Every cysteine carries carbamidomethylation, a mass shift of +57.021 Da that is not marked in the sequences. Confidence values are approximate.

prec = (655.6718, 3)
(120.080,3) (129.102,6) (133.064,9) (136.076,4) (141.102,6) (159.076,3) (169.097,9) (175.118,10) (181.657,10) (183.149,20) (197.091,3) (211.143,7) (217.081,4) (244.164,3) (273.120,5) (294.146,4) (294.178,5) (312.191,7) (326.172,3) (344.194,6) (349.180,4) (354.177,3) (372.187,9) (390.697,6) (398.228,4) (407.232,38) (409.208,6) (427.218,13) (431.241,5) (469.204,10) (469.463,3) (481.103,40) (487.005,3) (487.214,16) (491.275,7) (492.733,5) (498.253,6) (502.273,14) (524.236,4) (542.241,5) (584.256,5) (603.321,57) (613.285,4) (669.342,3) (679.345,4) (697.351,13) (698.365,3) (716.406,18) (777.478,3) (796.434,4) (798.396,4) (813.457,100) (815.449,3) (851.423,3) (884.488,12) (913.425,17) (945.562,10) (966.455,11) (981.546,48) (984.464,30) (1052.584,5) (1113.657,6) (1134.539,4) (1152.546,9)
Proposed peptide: TGGGVDPLTDAPAPITAQQR (99%)
PTMs: none
Molecular formula: C83H137N25O30
Intensity explained: 77%
Backbone bonds with an ion: 14 of 19
Protein match: Aspartate--tRNA(Asp/Asn) ligase (aspS, P9WFW3)
Measured neutral mass: 1963.994 Da
Order not shown by the fragments: T1-G2, P7-L8, A17-Q19
Fragment annotation:
- 813.46: y7
- 603.32: y5
- 981.55: y9
- 407.23: y7++
- 984.46: b11
- 183.15: int PL-CO
- 716.41: y6
- 913.43: b10
- 487.21: b6
- 502.27: y4
- 427.22: int DPLT
- 697.35: b8
- 884.49: y8
- 966.46: b11-H2O
- 469.20: b6-H2O
- 175.12: y1
- 372.19: b5
- 169.10: int AP
- 1152.55: b13
- 491.28: y9++
- 211.14: int PL
- 312.19: int PLT
- 498.25: int PLTDA
- 141.10: int AP-CO
- 344.19: a5
- 273.12: b4
- 294.18: int PLT-H2O
- 1052.58: y10
- 398.23: y7-H2O++
- 796.43: y7-NH3
- 217.08: int TD
- 798.40: b9
- 1134.54: b13-H2O
- 679.35: b8-H2O
- 326.17: int DPL
- 159.08: b2
- 354.18: b5-H2O

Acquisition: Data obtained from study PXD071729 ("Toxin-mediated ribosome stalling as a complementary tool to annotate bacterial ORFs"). Species: Mycobacterium tuberculosis H37Rv. The proteins were cleaved with trypsin. MS instrument: Orbitrap Eclipse.